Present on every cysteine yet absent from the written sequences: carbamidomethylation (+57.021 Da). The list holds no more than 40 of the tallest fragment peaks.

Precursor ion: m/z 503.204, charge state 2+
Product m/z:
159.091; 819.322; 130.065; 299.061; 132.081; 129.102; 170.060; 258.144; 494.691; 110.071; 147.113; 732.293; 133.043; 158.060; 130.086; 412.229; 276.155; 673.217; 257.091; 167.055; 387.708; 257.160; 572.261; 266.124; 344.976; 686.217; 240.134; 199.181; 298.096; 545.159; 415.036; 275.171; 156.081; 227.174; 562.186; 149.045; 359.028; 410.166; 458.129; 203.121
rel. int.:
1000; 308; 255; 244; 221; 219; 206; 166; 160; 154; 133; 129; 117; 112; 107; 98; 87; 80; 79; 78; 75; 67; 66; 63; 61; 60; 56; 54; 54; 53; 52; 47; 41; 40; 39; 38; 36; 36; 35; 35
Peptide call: WSCCHQK
How sure: very strong
Elemental formula: C41H60N14O12S2; Share of listed intensity explained: 61%; Bond coverage: 6 of 6; Precursor neutral mass: 1004.393 Da; Order not fixed by the main ion series: none
Marked peaks: 110.071 (immonium H), 129.102 (y1-H2O), 130.086 (y1-NH3), 133.043 (immonium C(cam)), 147.113 (y1), 159.091 (immonium W), 257.160 (y2-H2O), 258.144 (y2-NH3), 266.124 (HQ internal), 275.171 (y2), 298.096 (CH internal), 410.166 (y6 2+), 412.229 (y3), 458.129 (CCH internal), 494.691 (precursor-NH3 2+), 545.159 (SCCH internal), 572.261 (y4), 732.293 (y5), 819.322 (y6)

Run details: In terms of species, the sample is from Homo sapiens. The sample: run type: fraction series; strain: MHCC97H; material: cells; health: hepatocellular carcinoma; method: Q Exactive, data-dependent LC-MS/MS. Precursor fragmentation: HCD.